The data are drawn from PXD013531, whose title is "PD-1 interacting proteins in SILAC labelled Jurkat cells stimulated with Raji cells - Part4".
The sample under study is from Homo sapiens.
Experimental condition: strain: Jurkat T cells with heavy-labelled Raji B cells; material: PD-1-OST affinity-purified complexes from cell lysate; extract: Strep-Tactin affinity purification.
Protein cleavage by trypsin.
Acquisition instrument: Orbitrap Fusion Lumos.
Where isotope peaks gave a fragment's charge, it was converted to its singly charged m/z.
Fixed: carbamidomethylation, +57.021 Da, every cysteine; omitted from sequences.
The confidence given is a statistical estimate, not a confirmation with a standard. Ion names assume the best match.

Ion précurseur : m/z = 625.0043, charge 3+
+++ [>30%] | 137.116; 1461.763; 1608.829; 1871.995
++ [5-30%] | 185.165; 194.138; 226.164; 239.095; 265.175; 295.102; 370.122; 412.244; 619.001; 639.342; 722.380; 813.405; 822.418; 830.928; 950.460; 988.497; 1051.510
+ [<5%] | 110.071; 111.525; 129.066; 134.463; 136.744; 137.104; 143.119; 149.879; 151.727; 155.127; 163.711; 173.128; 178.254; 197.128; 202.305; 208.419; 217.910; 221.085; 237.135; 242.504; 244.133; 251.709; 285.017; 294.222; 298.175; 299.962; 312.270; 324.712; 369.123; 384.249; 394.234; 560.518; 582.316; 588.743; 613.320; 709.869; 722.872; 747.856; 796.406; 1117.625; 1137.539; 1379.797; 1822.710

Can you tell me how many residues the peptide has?
The peptide is 17 residues long.

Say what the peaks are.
{"immonium H": 110.071, "b2+": 129.066, "y1-H2O+": 137.116, "y1+": 155.127, "int. GK(+8)": 194.138, "y2+": 226.164, "b3+": 265.175, "int. PSL": 298.175, "a4+": 384.249, "b4-H2O+": 394.234, "b4+": 412.244, "y15+++": 582.316, "prec-H2O+++": 619.001, "y11++": 639.342, "y13-H2O++": 722.380, "y13-NH3++": 722.872, "y14-NH3++": 796.406, "y7+": 813.405, "y8+": 950.460, "y9+": 1051.510, "y13+": 1461.763, "y14+": 1608.829}

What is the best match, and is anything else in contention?
AGK(+8)FPSLLTHNENMVAK(+8) (firm)